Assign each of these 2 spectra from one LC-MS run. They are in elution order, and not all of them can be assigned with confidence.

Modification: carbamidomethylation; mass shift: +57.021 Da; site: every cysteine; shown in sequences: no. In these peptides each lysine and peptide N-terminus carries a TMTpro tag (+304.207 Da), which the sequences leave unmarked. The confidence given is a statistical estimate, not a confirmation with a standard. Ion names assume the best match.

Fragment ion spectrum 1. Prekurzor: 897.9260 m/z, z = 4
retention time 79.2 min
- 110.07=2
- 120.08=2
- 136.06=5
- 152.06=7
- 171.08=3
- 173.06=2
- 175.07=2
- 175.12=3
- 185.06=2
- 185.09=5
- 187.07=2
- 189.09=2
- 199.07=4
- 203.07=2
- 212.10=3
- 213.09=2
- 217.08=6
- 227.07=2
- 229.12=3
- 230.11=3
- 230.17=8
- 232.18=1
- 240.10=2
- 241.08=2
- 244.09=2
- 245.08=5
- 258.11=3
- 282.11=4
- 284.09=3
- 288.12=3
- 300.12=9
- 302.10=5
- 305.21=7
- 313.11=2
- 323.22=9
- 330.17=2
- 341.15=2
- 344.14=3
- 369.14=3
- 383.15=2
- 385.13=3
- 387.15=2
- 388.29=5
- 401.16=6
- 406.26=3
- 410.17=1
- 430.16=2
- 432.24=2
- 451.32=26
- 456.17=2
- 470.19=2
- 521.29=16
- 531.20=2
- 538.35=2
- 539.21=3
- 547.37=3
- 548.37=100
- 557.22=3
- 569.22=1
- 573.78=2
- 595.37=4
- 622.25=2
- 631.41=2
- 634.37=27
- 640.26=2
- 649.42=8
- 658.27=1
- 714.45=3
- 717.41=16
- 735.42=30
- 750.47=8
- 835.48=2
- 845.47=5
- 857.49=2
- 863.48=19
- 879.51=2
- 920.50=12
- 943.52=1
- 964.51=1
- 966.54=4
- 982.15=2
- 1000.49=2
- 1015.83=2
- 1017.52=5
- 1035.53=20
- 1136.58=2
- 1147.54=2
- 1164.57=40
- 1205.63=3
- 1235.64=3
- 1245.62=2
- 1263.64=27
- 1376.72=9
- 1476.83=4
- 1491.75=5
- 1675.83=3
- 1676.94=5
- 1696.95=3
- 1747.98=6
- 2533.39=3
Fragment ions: y1 451.32 | y2 548.37 | y3 649.42 | y4 750.47 | y5 879.51 | y6 966.54 | b1 406.26 | b2 521.29 | b3 634.37 | b4 735.42 | b5 863.48 | b6 920.50 | b7 1035.53 | b8 1164.57 | b9 1263.64 | b10 1376.72 | b11 1491.75 | y3-H2O 631.41 | y17-H3PO4++ 1000.49 | b4-H2O 717.41 | b5-H2O 845.47 | b7-H2O 1017.52 | b8-NH3 1147.54 | b9-H2O 1245.62 | b13-H3PO4 1675.83 | a5 835.48 | a8 1136.58 | a9 1235.64 | internal TS-H2O 171.08 | internal GD 173.06 | internal SS 175.07 | internal GE 187.07 | internal TS 189.09 | internal DT-H2O 199.07 | internal TQ-H2O 212.10 | internal DT 217.08 | internal DE-H2O 227.07 | internal DL 229.12 | internal TQ 230.11 | internal EAG-H2O 240.10 | internal DE 245.08 | internal EAG 258.11 | internal GDE-H2O 284.09 | internal SEA 288.12 | internal GDE 302.10 | internal DLT 330.17 | internal EAGE 387.15 | internal GDEV 401.16 | internal QGDE 430.16 | whole tag 305.21
Candidate sequences: {"TDLTQGDEVIDTT(+79.97)SEAGETSSTSETTPK": 0.20, "TDLTQGDEVIDTTSEAGETS(+79.97)STSETTPK": 0.20, "TDLTQGDEVIDTTSEAGETSS(+79.97)TSETTPK": 0.15, "TDLTQGDEVIDT(+79.97)TSEAGETSSTSETTPK": 0.15}
These differ only in where the modification sits.

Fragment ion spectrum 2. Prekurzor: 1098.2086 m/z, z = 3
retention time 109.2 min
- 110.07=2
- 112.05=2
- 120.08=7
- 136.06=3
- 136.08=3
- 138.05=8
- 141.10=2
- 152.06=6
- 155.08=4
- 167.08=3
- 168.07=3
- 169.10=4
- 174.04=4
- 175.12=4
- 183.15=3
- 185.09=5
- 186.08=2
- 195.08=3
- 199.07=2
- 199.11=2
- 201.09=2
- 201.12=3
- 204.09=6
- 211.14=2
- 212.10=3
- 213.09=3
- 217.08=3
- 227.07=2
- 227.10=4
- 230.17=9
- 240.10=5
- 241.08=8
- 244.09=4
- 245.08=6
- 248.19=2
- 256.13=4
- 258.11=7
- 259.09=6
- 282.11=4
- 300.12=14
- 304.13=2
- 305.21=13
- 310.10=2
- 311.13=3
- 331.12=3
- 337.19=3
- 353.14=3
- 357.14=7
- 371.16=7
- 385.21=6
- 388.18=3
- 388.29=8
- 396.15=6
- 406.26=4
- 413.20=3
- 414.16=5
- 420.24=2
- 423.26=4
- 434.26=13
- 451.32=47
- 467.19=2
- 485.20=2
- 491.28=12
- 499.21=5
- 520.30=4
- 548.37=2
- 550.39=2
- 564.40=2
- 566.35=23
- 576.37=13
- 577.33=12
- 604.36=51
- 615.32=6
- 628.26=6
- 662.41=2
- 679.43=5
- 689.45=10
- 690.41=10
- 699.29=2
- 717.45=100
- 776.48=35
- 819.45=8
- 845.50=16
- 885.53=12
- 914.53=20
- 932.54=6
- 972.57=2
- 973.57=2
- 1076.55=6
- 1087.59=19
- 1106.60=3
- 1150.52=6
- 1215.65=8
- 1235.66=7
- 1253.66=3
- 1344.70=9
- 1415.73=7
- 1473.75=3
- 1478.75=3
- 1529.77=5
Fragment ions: y1 451.32 | y2 566.35 | y3 679.43 | y4 776.48 | b1 434.26 | b2 491.28 | b3 604.36 | b4 717.45 | b6 885.53 | b7 972.57 | b8 1087.59 | b9 1215.65 | b10 1344.70 | b11 1415.73 | b13 1529.77 | y5-H3PO4 845.50 | y5-H3PO4++ 423.26 | y6-H3PO4 932.54 | y8-H3PO4 1106.60 | y9-H3PO4 1253.66 | a1 406.26 | a3 576.37 | a4 689.45 | internal PA-CO 141.10 | internal GP 155.08 | internal PS-H2O 167.08 | internal PA 169.10 | internal LP-CO 183.15 | internal PS 185.09 | internal EA 201.09 | internal LP 211.14 | internal GGP 212.10 | internal QE-H2O 240.10 | internal DQ 244.09 | internal PAS 256.13 | internal QE 258.11 | internal PSD-H2O 282.11 | internal PSD 300.12 | internal SDQ 331.12 | internal GPSD 357.14 | internal PASD 371.16 | internal PSDI 413.20 | internal PASDQ 499.21 | internal PASDQE 628.26 | immonium F 120.08 | whole tag 305.21 | b7 M+1 973.57
Candidate sequences: {"EGLLPASDQEAGGPSDIFSSSS(+79.97)PLDK": 0.98}

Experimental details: Sample species: Mus musculus. Sample conditions: material: chondrocytes; extract: phosphopeptide enriched (Fe-NTA); fraction: 06. Protein digestion was performed with trypsin. MS/MS acquired on Orbitrap Fusion Lumos.